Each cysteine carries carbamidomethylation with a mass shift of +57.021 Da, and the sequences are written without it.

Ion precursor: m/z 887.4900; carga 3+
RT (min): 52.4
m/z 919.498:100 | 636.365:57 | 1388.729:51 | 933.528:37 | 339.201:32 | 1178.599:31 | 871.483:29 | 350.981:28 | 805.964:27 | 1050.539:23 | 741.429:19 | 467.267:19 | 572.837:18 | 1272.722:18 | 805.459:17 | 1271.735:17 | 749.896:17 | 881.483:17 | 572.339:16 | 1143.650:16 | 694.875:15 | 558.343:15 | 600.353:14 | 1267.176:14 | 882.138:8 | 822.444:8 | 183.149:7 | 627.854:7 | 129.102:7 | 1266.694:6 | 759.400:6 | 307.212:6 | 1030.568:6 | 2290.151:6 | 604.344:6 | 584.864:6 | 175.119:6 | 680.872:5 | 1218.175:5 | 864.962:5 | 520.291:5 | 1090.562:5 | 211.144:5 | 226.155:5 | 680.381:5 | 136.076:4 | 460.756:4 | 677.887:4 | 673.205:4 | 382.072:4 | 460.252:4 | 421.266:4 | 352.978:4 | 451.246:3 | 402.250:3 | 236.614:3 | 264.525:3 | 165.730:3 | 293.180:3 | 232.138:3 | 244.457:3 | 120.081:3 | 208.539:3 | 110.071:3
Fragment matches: 110.071: Imm-H | 120.081: Imm-F | 175.119: y1 | 183.149: internal PI-CO | 211.144: internal PI | 226.155: b2 | 307.212: b3-H2O | 339.201: internal PIQ | 402.250: y3 | 451.246: y8-H2O²⁺ | 460.252: y8²⁺ | 460.756: y8²⁺ iso1 | 467.267: b8²⁺ | 572.339: b10²⁺ | 572.837: b10²⁺ iso1 | 600.353: b5 | 604.344: y5 | 627.854: b11-NH3²⁺ | 636.365: b11²⁺ | 680.381: b6-NH3 | 694.875: y12²⁺ | 741.429: b13²⁺ | 749.896: y13-H2O²⁺ | 805.459: b14²⁺ | 805.964: b14²⁺ iso1 | 822.444: y7 | 881.483: p-NH3³⁺ | 919.498: y8 | 933.528: b8 | 1030.568: b9 | 1050.539: y9 | 1143.650: b10 | 1178.599: y10 | 1271.735: b11 | 1388.729: y12
Top hit: KPVFQPVHPIQPIQMPAFTTVQR at M+1 0.90
Modified residues: none
Elemental formula: C124H195N33O30S
Calculated monoisotopic mass: 2658.4468 Da
Matched intensity: 75%
Backbone bonds with an ion: 13 of 22
Species: Homo sapiens
Precursor neutral mass: 2659.448 Da (M+1 peak)
Order not fixed by the main ion series: K1-P2, V3-Q5, P6-H8, P12-I13, A17-F18, V21-Q22

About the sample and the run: Organism of origin: Homo sapiens. Digest: trypsin. The peptide ions were fragmented by HCD.